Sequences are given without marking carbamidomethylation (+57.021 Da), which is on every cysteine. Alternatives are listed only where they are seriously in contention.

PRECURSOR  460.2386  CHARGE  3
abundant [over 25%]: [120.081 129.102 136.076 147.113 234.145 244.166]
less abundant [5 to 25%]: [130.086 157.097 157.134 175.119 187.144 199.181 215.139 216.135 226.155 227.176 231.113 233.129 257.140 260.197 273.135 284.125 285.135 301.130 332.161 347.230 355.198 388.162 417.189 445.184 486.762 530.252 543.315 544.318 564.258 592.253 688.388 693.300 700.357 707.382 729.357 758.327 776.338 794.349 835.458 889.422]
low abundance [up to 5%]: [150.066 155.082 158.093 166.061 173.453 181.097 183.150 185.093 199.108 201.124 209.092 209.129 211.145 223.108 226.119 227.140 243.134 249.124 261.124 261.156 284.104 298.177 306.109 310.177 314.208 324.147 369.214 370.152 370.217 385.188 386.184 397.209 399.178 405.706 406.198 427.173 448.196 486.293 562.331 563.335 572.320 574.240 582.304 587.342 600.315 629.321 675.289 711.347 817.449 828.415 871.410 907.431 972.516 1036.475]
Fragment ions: 120.081 -> imm F, 129.102 -> a(2), 130.086 -> y(1)-NH3, 136.076 -> imm Y, 147.113 -> y(1), 157.097 -> b(2), 216.135 -> a(3), 226.119 -> b(3)-H2O, 226.155 -> y(2)-H2O, 227.140 -> y(2)-NH3, 244.166 -> y(2), 355.198 -> y(3)-H2O, 370.152 -> SYH-H2O internal, 386.184 -> HFT internal, 388.162 -> SYH internal, 445.184 -> GSYH internal, 448.196 -> YHF internal, 486.293 -> y(4), 486.762 -> y(8)^2+, 587.342 -> y(5), 688.388 -> y(6), 817.449 -> y(7)-H2O, 835.458 -> y(7), 972.516 -> y(8)
Candidates, best first:
#1 VGSYHFTTLEPK, almost certain, 99%
Share of listed intensity explained: 45%; Bonds covered: 8 of 11; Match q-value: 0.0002; Taxon: Fusobacterium nucleatum; Residues whose order the peaks leave open: V1-G2, S3-Y4, L9-E10

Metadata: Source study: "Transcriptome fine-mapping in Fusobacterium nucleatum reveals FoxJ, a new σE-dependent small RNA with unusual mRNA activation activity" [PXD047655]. The sample derives from Fusobacterium nucleatum subsp. nucleatum ATCC 23726. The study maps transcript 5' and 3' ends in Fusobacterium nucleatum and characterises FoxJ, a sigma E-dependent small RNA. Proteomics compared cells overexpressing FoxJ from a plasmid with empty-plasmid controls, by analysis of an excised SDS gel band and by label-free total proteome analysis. Sample conditions: strain: ATCC 23726; material: cells; genome: NZ_CP028109.1. Protease used: trypsin. Tandem mass spectra were obtained on Orbitrap Fusion by means of HCD fragmentation.